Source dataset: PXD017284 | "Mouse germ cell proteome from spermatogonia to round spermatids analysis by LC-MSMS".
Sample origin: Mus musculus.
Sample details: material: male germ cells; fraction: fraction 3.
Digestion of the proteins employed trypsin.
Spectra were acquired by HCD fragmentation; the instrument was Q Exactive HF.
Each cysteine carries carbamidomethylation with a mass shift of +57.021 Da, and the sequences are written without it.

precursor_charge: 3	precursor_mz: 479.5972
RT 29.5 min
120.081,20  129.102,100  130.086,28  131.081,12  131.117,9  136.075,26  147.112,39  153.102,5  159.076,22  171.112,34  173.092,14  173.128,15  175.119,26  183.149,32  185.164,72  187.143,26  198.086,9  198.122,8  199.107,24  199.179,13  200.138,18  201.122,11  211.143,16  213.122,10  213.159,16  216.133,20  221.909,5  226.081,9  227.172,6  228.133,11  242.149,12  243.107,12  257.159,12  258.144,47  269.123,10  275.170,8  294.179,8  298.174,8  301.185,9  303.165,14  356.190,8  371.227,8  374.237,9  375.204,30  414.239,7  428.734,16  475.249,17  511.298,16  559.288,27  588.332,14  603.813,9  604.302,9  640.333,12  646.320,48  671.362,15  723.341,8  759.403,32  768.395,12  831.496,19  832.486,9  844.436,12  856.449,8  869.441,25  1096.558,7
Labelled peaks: 147.112 (y1), 275.170 (y2), 374.237 (y3), 511.298 (y4), 640.333 (y5), 768.395 (y6), 869.441 (y7), 1096.558 (y9), 213.159 (b2), 129.102 (y1-H2O), 130.086 (y1-NH3), 257.159 (y2-H2O), 258.144 (y2-NH3), 603.813 (y10-H2O 2+), 604.302 (y10-NH3 2+), 185.164 (a2), 356.190 (internal LQN)
Candidates:
1. VLQNLTQEHVQK	99%
Modifications: none
Calculated mass: 1435.7783 Da
Bonds covered: 9 of 11
Source protein: Caprin-2 (Caprin2, Q05A80)
Position in protein: 142-153
Cleavage: one end was not made by the enzyme